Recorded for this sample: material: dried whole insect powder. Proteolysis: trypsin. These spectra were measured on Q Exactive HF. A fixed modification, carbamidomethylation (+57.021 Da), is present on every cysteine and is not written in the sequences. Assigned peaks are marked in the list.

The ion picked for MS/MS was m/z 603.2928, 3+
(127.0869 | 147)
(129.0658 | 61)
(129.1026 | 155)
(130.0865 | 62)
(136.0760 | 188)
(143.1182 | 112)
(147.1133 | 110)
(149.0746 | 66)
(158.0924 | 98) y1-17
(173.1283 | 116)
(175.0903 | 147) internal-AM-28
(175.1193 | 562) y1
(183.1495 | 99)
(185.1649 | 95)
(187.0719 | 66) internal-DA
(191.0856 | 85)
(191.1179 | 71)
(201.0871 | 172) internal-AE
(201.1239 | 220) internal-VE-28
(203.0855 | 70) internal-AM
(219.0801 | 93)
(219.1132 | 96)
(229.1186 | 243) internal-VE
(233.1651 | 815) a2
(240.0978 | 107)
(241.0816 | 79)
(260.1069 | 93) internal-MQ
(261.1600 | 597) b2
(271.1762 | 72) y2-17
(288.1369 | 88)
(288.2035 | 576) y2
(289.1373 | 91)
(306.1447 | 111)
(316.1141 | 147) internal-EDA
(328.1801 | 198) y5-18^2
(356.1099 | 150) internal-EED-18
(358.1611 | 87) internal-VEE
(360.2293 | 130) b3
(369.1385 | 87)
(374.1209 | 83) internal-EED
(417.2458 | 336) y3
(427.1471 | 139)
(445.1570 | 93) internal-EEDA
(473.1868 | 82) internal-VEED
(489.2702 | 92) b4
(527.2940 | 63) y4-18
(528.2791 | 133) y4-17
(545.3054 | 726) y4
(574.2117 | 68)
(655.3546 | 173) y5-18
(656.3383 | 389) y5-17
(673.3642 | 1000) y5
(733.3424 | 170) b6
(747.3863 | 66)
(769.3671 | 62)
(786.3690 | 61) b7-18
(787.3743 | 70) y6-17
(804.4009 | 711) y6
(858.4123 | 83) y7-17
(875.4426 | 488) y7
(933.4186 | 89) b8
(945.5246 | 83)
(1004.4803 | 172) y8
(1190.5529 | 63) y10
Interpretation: FLVEEDAEAMQQELR
Match confidence: 0.99
Also possible: none
Modifications: none
Formula: C77H122N20O28S
Calculated mass: 1806.8458 Da
Precursor error: +5.9 ppm
Share of listed intensity explained: 79%
Cleavages seen: 13 of 14
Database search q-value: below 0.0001
Precursor neutral mass: 1806.857 Da